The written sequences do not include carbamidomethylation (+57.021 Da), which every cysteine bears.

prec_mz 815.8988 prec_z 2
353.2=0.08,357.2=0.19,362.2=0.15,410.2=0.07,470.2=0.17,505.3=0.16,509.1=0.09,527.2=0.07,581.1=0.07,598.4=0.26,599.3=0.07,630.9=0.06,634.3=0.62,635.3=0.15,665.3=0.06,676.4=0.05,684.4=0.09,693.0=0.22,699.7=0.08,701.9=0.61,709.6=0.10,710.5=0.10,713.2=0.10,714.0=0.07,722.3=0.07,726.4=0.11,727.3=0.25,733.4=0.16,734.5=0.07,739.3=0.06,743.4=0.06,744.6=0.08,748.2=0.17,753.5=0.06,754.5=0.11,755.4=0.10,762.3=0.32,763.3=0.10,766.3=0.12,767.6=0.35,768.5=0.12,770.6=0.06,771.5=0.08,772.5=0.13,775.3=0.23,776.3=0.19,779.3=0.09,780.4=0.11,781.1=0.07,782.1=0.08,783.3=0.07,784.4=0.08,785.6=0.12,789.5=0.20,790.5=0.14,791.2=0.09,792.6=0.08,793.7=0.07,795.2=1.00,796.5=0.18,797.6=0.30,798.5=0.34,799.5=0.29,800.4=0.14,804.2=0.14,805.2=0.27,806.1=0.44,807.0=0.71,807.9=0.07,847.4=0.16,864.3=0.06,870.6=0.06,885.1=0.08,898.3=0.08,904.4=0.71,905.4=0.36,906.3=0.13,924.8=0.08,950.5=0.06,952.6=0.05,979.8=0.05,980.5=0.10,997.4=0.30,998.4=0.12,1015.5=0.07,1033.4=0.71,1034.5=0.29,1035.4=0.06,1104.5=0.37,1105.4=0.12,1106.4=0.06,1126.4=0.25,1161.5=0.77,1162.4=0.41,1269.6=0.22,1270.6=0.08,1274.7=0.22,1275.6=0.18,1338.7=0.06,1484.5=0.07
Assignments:
- y3 +SQK, 362.2
- y4 +E[+14.0157], 505.3
- y5 +E, 634.3
- y6 +V, 733.4
- y7 +N, 847.4
- y8 +G, 904.4
- y9 +E, 1033.4
- y10 +A, 1104.5
- y11 +G, 1161.5
- y12 +L, 1274.7
- y13(2+) +Q, 701.9
- b3 +VEQ, 357.2
- b4 +L, 470.2
- b5 +G, 527.2
- b6 +A, 598.4
- b7 +E, 727.3
- b8 +G, 784.4
- b9 +N, 898.3
- b10 +V, 997.4
- b11 +E, 1126.4
- b12 +E[+14.0157], 1269.6
- b14 +SQ, 1484.5
- y9-H2O, 1015.5
- b5-H2O, 509.1
- b13-H2O, 1338.7
- b8-H2O or y14(2+), 766.3
- parent-H2O(2+), 807.0
- b6 M+1, 599.3
- y5 M+1, 635.3
- y6 M+1, 734.5
- y8 M+1, 905.4
- b10 M+1, 998.4
- y9 M+1, 1034.5
- y10 M+1, 1105.4
- y11 M+1, 1162.4
- b12 M+1, 1270.6
- y12 M+1, 1275.6
Proposed sequence: VEQLGAEGNVEE[+14.0157]SQK
P(correct): 90%
Theoretical neutral mass: 1629.7846 Da
Matched intensity: 52%
Cleavages seen: 12 of 14
Source protein: Putative RNA-binding protein Luc7-like 2 (Luc7l2, Q7TNC4)
Taxon: Mus musculus
Stretches of unproven order: V1-E2, S13-Q14

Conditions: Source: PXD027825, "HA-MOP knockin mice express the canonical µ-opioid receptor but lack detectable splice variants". Origin (species): Mus musculus. Experimental condition: material: brain HA immunoprecipitate, HA-MOP gel band; genotype: HA-MOP knock-in (HA-tagged Oprm1); treatment: morphine; dose: 30 mg/kg i.p; time: 30 min; extract: anti-HA immunoprecipitation, in-gel tryptic digest. The enzyme used for digestion was trypsin. Instrument: LTQ Orbitrap Velos (fragmentation by CID). Fragment tolerance: 0.5 m/z.